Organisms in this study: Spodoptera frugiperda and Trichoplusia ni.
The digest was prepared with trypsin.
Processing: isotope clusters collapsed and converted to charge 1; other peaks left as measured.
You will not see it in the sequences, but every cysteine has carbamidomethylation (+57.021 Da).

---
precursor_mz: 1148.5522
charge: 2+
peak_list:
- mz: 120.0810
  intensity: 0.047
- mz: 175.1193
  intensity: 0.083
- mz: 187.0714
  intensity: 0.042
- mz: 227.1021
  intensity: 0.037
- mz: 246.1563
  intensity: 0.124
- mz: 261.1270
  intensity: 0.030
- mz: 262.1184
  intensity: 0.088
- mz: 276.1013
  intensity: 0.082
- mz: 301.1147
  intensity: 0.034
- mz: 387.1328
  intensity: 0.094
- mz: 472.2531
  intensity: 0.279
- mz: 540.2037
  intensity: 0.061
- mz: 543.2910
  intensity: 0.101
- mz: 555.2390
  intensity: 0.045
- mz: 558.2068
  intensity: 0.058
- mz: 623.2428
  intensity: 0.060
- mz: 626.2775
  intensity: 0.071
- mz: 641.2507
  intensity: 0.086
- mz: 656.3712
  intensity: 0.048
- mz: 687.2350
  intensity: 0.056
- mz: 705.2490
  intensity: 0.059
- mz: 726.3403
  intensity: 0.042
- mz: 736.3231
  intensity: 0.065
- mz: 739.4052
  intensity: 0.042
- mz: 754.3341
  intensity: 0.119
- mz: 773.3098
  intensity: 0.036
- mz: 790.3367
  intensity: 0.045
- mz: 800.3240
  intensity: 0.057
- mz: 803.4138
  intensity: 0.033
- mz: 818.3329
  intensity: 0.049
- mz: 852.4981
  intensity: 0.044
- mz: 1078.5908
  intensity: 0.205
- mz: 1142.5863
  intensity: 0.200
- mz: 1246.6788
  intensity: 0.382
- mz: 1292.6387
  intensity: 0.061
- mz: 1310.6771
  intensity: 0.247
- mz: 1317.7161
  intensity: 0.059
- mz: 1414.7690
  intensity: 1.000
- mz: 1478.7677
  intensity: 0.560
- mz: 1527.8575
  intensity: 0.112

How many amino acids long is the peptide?
Number of residues: 23.

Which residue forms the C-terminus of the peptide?
That is arginine (R).

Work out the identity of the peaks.
175.1193 [y1 +R] | 246.1563 [y2 +A] | 472.2531 [y4 +PE] | 543.2910 [y5 +A] | 656.3712 [y6 +L] | 803.4138 [y7 +M(+15.99)] | 1142.5863 [y10 +PEI] | 1310.6771 [y12 +PA] | 1478.7677 [y14 +PA] | 301.1147 [b4] | 558.2068 [b7 +EGA] | 705.2490 [b8 +M(+15.99)] | 818.3329 [b9 +L] | 739.4052 [y7-CH4SO] | 852.4981 [y8-CH4SO] | 1078.5908 [y10-CH4SO] | 1246.6788 [y12-CH4SO] | 1317.7161 [y13-CH4SO] | 1414.7690 [y14-CH4SO] | 1527.8575 [y15-CH4SO] | 540.2037 [b7-H2O] | 641.2507 [b8-CH4SO] | 687.2350 [b8-H2O] | 754.3341 [b9-CH4SO] | 800.3240 [b9-H2O] | 790.3367 [a9] | 187.0714 [int. GE] | 227.1021 [int. PE] | 261.1270 [int. M(+15.99)L] | 276.1013 [int. GAM(+15.99)]

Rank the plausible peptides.
GGGEEGAM(+15.99)LPAPAPEIM(+15.99)LAPEAR (very strong, 99%)

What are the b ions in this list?
b4, b7, b8 and b9.